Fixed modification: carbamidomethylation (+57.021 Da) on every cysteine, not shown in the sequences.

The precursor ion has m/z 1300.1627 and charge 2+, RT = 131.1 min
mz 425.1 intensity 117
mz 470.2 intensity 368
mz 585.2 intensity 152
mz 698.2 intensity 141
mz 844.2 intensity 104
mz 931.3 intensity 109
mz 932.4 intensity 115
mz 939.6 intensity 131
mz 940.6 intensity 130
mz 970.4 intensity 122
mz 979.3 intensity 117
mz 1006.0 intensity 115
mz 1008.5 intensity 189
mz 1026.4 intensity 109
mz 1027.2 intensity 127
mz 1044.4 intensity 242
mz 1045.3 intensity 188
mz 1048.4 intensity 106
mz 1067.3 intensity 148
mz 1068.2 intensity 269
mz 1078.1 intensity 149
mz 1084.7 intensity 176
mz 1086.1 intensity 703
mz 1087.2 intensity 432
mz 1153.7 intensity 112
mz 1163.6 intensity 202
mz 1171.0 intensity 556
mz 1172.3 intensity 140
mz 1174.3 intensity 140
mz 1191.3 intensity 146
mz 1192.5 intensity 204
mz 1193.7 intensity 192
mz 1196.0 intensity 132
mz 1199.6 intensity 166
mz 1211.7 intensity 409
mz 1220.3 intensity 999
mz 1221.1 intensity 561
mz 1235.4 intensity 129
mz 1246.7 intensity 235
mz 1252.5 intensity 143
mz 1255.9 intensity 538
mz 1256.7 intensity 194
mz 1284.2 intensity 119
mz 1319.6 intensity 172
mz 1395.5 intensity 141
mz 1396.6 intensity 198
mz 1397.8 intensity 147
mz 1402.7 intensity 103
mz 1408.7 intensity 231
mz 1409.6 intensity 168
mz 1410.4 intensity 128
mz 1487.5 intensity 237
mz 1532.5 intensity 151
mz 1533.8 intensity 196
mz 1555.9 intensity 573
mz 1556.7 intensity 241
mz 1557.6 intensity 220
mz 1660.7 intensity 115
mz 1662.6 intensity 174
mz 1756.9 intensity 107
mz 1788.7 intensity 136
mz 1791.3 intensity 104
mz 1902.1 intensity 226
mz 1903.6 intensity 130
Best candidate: INAEDSVDSIFNQVQQILDPLVAA
Probability correct: 90%
Theoretical neutral mass: 2598.3177 Da
Precursor error: -2.6 ppm
Intensity explained: 21%
Backbone bonds with an ion: 8 of 23
Residues the ladder does not order: I1-S9, N12-Q15, P20-A24
Fragment assignments:
470.2: y5
585.2: y6
698.2: y7
939.6: y9
1408.7: y13
1555.9: y14
931.3: b9
1044.4: b10
1660.7: b15
1788.7: b16
1026.4: b10-H2O
1045.3: b10 M+1
1409.6: y13 M+1
1556.7: y14 M+1

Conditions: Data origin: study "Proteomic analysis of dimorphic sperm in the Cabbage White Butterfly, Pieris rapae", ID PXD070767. In terms of species, the sample is from Pieris rapae rapae. Conditions of this sample: health: wild-caught adult male. The protease here was trypsin. Fragmentation was carried out by CID, with Orbitrap Fusion Lumos as the instrument. Low-resolution MS/MS; allow 0.5 m/z on fragment masses.